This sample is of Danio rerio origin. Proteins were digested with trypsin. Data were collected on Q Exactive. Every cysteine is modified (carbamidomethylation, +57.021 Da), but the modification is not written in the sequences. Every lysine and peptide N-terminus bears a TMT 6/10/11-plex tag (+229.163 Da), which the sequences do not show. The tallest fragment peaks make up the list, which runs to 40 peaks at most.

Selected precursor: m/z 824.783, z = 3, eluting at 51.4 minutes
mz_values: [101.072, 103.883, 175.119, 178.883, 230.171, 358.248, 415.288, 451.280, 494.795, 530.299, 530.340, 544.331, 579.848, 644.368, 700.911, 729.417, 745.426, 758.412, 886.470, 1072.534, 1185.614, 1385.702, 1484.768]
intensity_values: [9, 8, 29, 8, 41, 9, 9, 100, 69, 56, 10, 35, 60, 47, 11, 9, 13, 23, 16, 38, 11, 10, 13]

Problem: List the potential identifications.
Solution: KQADSVAELGEQIDNLQR
Estimated probability: 0.99
Lower-ranked matches: none found

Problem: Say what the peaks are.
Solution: 451.280 = b4++, 494.795 = b5++, 579.848 = b7++, 530.299 = y4, 644.368 = b8++, 230.171 = intact tag, 1072.534 = y9, 544.331 = b6++, 175.119 = y1, 758.412 = y6, 886.470 = y7, 1484.768 = y13, 700.911 = b9++, 1185.614 = y10, 1385.702 = y12, 358.248 = b2++, 729.417 = b10++, 101.072 = imm Q